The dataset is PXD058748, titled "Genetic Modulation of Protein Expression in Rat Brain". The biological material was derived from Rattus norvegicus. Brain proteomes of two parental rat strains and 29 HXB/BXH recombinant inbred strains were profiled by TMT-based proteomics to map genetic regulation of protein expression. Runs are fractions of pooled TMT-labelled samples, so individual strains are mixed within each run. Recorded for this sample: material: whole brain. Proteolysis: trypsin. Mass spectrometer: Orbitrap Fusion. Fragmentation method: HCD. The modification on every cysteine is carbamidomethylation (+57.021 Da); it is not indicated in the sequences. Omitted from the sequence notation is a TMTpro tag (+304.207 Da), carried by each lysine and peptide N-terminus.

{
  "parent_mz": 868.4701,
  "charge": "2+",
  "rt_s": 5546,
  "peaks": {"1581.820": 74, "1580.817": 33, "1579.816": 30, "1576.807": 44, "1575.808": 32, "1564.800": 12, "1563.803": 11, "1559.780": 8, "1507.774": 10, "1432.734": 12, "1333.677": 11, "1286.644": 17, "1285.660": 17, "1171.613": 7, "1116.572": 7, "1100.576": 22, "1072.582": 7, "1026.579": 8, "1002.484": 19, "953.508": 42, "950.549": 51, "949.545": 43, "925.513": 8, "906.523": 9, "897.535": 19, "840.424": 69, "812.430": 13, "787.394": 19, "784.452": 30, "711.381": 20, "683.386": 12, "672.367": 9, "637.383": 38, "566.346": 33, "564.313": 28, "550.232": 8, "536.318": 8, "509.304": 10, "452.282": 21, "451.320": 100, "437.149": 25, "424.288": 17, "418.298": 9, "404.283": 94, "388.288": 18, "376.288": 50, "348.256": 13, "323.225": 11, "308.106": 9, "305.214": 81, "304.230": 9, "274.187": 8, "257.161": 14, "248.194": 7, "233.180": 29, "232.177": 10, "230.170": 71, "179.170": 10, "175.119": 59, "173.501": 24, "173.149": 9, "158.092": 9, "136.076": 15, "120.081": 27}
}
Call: FGYDTNLFTVVR
Match confidence: high, 99%
Lower-ranked matches: n/a
Mods: only the fixed ones
Molecular formula: C75[13C]7H123N17[15N]2O22
Precursor error: -0.5 ppm
Matched intensity: 25%
From protein: Centrosomal protein 170 (Cep170, A0A0G2K315)
Organism: Rattus norvegicus
Precursor neutral mass: 1734.926 Da
Ions assigned: 305.214: whole tag | 175.119: y1 | 950.549: y8 M+1 | 949.545: y8 | 120.081: imm F | 452.282: b1 | 787.394: b4 | 1002.484: b6 | 424.288: a1 | 136.076: imm Y | 257.161: y2-NH3 | 509.304: b2 | 158.092: y1-NH3 | 672.367: b3 | 274.187: y2